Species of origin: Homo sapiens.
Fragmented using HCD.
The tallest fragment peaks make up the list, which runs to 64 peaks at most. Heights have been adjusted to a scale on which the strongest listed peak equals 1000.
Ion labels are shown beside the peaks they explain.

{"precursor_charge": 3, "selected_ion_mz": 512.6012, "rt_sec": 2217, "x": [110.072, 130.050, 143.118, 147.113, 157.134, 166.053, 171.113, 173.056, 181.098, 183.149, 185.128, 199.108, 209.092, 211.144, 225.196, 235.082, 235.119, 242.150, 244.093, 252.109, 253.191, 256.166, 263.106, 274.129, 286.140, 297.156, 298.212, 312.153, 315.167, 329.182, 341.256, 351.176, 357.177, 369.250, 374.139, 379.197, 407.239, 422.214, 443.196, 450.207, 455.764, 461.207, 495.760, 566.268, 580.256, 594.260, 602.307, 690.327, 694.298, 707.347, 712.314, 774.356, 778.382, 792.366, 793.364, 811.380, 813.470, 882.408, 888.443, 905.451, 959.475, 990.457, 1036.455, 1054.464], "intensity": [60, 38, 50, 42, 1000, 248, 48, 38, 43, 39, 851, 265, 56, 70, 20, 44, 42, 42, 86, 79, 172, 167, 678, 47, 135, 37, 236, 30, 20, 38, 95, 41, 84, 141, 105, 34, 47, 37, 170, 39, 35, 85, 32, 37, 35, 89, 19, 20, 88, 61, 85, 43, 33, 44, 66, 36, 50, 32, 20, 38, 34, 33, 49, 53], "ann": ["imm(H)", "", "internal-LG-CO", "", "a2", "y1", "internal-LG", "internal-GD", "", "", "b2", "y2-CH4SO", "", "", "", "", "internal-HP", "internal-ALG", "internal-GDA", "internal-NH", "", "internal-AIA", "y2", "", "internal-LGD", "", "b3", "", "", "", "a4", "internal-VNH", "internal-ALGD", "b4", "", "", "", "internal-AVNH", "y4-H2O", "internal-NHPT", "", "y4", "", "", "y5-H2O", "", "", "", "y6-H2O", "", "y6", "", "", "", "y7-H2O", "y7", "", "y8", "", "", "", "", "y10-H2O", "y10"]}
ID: LAIALGDAVNHPTPM[Oxidation] [99%]
Precursor error: +0.3 ppm; Protein: Cytokine-like nuclear factor N-PAC (GLYR1, Q49A26); Protein positions: 509-523; Measured neutral mass: 1534.782 Da; Stretches of unproven order: L1-A2, G6-D7, N10-H11, P12-T13